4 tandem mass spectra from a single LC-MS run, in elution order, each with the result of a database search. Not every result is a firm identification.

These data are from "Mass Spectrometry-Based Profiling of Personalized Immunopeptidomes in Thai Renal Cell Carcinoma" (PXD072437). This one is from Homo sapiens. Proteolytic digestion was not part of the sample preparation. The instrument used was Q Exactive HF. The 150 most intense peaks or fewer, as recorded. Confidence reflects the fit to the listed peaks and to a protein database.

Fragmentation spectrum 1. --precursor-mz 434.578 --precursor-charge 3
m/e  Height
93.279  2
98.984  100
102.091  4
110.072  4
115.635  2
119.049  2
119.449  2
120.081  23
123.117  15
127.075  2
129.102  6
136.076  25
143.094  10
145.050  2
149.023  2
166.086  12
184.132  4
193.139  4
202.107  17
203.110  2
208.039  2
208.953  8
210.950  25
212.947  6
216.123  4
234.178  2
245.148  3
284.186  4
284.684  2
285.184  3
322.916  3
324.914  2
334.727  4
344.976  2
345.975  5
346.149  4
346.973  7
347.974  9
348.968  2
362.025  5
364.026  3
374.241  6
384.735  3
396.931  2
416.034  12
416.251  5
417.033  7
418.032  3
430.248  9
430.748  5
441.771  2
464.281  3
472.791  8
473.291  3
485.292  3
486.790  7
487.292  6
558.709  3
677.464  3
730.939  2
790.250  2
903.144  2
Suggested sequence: unidentified

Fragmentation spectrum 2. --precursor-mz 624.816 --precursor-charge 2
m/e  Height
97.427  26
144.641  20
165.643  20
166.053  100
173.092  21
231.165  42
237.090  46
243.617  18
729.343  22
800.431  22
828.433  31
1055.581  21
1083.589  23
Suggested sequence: REELSNVLAAM[+15.9949]
Confidence in the match: good
Alternative assignments: nothing close
Explained intensity: 70%; Species: Homo sapiens
What each peak is: 166.053 is y1; 173.092 is y2-64; 237.090 is y2; 729.343 is b6; 800.431 is a7; 828.433 is b7; 1055.581 is a10; 1083.589 is b10

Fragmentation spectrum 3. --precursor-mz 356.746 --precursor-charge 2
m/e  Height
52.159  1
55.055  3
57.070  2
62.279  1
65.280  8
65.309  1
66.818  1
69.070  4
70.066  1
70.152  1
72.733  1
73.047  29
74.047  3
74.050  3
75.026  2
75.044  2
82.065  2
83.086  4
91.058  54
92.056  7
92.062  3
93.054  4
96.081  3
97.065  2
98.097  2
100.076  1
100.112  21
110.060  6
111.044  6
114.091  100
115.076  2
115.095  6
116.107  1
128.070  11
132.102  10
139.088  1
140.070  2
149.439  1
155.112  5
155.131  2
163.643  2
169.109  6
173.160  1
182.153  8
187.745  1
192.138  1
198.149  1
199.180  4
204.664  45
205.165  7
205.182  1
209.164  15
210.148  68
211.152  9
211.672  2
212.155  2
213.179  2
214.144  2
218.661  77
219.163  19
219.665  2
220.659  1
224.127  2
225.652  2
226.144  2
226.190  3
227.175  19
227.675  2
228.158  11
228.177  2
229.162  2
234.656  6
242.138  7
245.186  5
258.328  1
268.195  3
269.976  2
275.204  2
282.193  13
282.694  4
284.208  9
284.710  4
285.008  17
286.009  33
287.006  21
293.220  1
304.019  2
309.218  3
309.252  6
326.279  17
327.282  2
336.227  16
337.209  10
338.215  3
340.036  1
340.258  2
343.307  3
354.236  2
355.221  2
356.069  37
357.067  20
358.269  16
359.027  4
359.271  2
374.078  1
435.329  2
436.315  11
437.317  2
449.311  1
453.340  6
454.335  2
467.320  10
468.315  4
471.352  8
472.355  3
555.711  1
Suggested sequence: none found

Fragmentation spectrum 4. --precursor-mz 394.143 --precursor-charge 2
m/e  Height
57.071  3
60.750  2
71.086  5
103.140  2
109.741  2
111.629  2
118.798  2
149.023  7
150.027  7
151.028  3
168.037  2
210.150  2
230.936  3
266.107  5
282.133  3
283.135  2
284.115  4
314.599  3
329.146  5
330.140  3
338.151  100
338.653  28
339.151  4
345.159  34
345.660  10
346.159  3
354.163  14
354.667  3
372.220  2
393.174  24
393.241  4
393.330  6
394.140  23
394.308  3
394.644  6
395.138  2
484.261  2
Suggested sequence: unassigned